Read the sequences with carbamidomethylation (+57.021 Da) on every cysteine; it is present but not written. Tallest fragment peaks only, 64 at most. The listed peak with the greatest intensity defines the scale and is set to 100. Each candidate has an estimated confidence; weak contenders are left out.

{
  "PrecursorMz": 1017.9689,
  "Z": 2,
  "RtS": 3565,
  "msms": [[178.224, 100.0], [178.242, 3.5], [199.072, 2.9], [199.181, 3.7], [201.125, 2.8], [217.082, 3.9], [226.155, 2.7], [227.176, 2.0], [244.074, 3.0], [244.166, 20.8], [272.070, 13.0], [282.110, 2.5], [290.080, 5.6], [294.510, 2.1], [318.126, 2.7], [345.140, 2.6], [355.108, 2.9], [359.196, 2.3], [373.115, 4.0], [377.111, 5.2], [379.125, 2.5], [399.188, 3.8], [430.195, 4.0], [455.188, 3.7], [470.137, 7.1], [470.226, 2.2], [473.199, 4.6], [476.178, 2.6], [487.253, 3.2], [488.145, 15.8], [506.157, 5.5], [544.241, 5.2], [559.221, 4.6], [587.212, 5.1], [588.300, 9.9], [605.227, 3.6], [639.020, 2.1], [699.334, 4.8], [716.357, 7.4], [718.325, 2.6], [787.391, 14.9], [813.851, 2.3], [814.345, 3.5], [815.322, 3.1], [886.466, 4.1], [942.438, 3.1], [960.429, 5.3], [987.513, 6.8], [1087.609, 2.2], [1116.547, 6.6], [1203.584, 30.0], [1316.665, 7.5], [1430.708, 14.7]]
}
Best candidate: ECTDVNISETVAQTQDPK
Match confidence: 99%
Modified residues: only the fixed ones
Formula: C82H135N23O35S
Precursor error: +1.0 ppm
Matched intensity: 57%
Bonds covered: 14 of 17
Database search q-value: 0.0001
Precursor neutral mass: 2033.923 Da
Assignments: 199.072 internal TD-H2O | 201.125 internal IS | 217.082 internal TD | 226.155 y_2-H2O | 244.166 y_2 | 272.070 b_2-H2O | 290.080 b_2 | 345.140 internal TQD | 359.196 y_3 | 373.115 b_3-H2O | 377.111 internal CTD | 430.195 internal TDVN | 470.226 y_4-NH3 | 473.199 internal QTQD | 476.178 internal CTDV | 487.253 y_4 | 488.145 b_4-H2O | 506.157 b_4 | 587.212 b_5-H2O | 588.300 y_5 | 605.227 b_5 | 699.334 y_6-NH3 | 716.357 y_6 | 787.391 y_7 | 814.345 b_7-H2O | 815.322 b_7-NH3 | 886.466 y_8 | 987.513 y_9 | 1116.547 y_10 | 1203.584 y_11 | 1316.665 y_12 | 1430.708 y_13

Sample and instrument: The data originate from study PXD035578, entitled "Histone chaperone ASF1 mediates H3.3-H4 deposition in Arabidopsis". The sample was taken from Arabidopsis thaliana. The study asks whether the Arabidopsis histone chaperone ASF1 works with the HIRA (H3.3) or CAF-1 (H3.1) deposition pathway. Immunoprecipitation-mass spectrometry of tagged ASF1A and ASF1B from inflorescences identified interacting proteins, alongside genetic, chromatin and transcriptomic analyses of asf1 mutants. Conditions of this sample: strain: Col-0; method: IP-MS, 140 min gradient, Orbitrap. Digestion protease: trypsin. The peptide ions were fragmented by HCD.